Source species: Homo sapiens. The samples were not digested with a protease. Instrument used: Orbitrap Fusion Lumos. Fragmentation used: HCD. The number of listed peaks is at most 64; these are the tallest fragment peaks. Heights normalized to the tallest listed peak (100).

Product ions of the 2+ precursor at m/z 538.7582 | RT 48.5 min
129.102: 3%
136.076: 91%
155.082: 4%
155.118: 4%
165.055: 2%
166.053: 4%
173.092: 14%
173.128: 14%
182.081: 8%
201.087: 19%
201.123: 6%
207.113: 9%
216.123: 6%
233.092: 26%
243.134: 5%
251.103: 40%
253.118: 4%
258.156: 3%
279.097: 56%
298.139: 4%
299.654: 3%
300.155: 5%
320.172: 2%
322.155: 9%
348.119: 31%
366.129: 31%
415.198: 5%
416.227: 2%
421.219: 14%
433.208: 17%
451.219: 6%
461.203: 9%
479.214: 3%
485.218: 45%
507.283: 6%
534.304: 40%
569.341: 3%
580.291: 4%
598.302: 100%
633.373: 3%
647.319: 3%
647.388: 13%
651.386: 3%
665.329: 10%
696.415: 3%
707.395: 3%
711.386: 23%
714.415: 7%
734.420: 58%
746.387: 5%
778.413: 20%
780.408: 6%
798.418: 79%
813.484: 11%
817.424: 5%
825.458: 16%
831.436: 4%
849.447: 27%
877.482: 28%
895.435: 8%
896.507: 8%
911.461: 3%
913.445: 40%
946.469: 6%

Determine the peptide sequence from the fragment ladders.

Precursor m/z = 538.7582, charge = 2+, neutral mass = 1075.502 Da.

Start at 19.018 (water plus a proton) and follow the y series from the C-terminus:
y1 166.053: +147.035 = M(+15.99)
y2 322.155: +156.102 = R
y3 485.218: +163.063 = Y
y4 598.302: +113.084 = L/I
y5 711.386: +113.084 = L/I
y6 798.418: +87.032 = S
y7 913.445: +115.027 = D
From the last y ion up to MH+: 163.06 = Y

With a proton (1.007) as the starting point, the b ladder from the N-terminus reads:
b2 279.097: +278.090 = perhaps D + Y, or F + M, or M + M(+15.99) (order unknown)
b3 366.129: +87.032 = S
b4 479.214: +113.085 = L/I
b(n) 911.461: +432.247 = an unresolved gap
MH+ minus water minus the last b ion: 147.04 = M(+15.99)

The peptide in the match is YDSIIYRM(+15.99), at 1075.501 Da by calculation. Note that the steps do not separate L from I.

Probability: 99%
Ions assigned: {"166.053": "y1", "322.155": "y2", "485.218": "y3", "598.302": "y4", "299.654": "y4++", "711.386": "y5", "798.418": "y6", "913.445": "y7", "279.097": "b2", "366.129": "b3", "479.214": "b4", "911.461": "b7", "258.156": "y2-CH4SO", "421.219": "y3-CH4SO", "534.304": "y4-CH4SO", "580.291": "y4-H2O", "647.388": "y5-CH4SO", "734.420": "y6-CH4SO", "780.408": "y6-H2O", "849.447": "y7-CH4SO", "895.435": "y7-H2O", "348.119": "b3-H2O", "461.203": "b4-H2O", "251.103": "a2", "451.219": "a4", "173.128": "internal-SI-CO", "201.123": "internal-SI", "320.172": "internal-YR", "136.076": "imm(Y)"}